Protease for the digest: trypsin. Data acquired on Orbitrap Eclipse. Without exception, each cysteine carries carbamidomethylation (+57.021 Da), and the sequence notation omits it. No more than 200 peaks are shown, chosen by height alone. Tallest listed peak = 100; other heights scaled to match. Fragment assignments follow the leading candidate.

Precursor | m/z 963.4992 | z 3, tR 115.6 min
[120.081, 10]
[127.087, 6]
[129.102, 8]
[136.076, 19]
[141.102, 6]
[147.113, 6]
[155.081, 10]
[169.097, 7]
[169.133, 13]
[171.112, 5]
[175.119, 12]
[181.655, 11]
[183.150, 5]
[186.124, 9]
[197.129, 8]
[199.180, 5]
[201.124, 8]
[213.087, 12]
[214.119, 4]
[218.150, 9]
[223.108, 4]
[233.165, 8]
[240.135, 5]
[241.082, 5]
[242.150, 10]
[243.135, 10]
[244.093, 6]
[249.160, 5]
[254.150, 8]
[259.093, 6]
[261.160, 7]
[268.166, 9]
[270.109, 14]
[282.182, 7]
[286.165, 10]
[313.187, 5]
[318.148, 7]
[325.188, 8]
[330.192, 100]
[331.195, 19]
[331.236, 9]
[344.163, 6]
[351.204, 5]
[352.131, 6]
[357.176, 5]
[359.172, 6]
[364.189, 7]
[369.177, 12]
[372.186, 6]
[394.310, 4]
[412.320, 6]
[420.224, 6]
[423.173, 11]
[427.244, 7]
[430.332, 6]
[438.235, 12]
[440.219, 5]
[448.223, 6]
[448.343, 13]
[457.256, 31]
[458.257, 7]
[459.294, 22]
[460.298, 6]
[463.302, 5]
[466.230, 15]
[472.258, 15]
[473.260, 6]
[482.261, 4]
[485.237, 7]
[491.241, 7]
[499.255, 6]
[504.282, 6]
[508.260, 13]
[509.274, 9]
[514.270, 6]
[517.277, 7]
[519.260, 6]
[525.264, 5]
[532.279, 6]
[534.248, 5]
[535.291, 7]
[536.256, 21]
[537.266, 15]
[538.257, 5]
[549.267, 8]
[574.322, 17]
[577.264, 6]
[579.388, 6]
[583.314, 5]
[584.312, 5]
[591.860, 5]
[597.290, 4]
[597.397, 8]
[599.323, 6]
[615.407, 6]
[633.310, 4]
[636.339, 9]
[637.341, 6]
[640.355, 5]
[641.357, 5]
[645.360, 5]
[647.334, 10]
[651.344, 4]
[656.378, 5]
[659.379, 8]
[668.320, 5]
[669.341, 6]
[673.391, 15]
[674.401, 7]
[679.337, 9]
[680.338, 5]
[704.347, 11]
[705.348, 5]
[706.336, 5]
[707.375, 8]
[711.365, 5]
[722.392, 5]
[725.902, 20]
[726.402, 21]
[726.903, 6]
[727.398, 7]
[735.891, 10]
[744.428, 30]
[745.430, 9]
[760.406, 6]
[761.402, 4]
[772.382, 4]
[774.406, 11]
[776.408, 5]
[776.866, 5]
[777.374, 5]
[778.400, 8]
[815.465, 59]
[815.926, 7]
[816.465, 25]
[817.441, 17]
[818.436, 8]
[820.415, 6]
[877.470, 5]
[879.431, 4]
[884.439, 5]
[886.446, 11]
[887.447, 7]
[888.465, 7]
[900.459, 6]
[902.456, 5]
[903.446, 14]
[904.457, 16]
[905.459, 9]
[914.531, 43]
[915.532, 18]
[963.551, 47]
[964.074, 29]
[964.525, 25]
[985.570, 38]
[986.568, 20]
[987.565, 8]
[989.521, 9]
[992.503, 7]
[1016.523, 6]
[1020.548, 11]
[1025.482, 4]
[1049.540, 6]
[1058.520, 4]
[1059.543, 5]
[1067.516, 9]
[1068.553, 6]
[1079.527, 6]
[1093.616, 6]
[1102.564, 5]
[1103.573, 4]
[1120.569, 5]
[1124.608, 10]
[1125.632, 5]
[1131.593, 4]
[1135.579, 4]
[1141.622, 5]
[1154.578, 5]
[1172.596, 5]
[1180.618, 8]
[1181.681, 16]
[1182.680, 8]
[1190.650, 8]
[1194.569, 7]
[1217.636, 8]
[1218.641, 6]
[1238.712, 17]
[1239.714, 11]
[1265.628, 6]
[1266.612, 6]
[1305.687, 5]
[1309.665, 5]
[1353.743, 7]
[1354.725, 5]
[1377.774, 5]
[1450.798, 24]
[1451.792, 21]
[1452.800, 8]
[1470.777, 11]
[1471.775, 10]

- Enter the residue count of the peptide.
  29 residues in total.

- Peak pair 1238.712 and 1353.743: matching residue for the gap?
  Peak-to-peak difference 115.031; matches aspartate (D), residue mass 115.027.

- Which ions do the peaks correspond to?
  147.113  y1 +K
218.150  y2 +A
331.236  y3 +L
459.294  y5 +GA
574.322  y6 +D
673.391  y7 +V
744.428  y8 +A
815.465  y9 +A
914.531  y10 +V
985.570  y11 +A
1181.681  y13 +PV
1238.712  y14 +G
1353.743  y15 +D
1450.798  y16 +P
725.902  y16 2+
171.112  b2 +LG
318.148  b3 +M(ox)
536.256  b5 +FA
633.310  b6 +P
704.347  b7 +A
904.457  b9 +LS
1067.516  b10 +Y
1180.618  b11 +L
1309.665  b12 +E
129.102  y1-H2O
201.124  y2-NH3
254.150  b3-CH4SO
472.258  b5-CH4SO
886.446  b9-H2O
508.260  a5
240.135  int APA
242.150  int AVA
244.093  int DGA
268.166  int PVA
270.109  int PDG
282.182  int PAL
313.187  int AVAA
325.188  int GPVA
352.131  int GM(ox)F
357.176  int AAVD
364.189  int LSY
369.177  int DGPV
423.173  int GM(ox)FA
466.230  int PDGPV
532.279  int PALSY
537.266  int PDGPVA
645.360  int PALSYL
120.081  immonium F
136.076  immonium Y
460.298  y5 isotope
473.260  b5-CH4SO isotope
674.401  y7 isotope
705.348  b7 isotope
726.402  y16 2+ isotope
726.903  y16 2+ 2nd isotope
727.398  y16 2+ 3rd isotope
745.430  y8 isotope
816.465  y9 isotope
887.447  b9-H2O isotope
905.459  b9 isotope
915.532  y10 isotope
986.568  y11 isotope
987.565  y11 2nd isotope
1182.680  y13 isotope
1239.714  y14 isotope
1451.792  y16 isotope
1452.800  y16 2nd isotope

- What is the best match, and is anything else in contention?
  LGM(ox)FAPALSYLEEPDGPVAVAAVDGALAK
Chance of being right: 99%